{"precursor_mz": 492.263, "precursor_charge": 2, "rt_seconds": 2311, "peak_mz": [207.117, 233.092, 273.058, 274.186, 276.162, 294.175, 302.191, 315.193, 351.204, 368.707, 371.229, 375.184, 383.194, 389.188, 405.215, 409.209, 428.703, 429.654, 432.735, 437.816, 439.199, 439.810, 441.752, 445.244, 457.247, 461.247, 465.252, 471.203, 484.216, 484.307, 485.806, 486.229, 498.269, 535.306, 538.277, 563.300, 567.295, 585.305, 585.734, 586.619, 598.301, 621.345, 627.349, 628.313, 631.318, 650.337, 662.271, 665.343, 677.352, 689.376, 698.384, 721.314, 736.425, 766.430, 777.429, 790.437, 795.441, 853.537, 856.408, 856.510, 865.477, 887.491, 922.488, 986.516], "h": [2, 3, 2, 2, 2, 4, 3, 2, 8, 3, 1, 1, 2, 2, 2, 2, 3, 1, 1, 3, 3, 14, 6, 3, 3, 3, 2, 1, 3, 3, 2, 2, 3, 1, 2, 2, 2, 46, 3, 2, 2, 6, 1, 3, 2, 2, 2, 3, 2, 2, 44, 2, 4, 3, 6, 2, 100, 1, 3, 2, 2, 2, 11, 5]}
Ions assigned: 351.204 y3, 498.269 y4, 585.305 y5, 698.384 y6, 795.441 y7, 567.295 y5-H2O, 777.429 y7-H2O, 432.735 y8-H2O^2, 405.215 internal LSFG, 439.199 internal SFGF, 445.244 internal PLSF
Matches: {"TSPLSFGFK": "99%"}
PTMs: none
Theoretical neutral mass: 982.5124 Da
Intensity explained: 60%
Measured neutral mass: 982.511 Da

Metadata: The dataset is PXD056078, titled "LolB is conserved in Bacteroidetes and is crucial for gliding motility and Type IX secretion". The biological material was derived from Flavobacterium johnsoniae. Digested with trypsin. Measured on timsTOF Pro.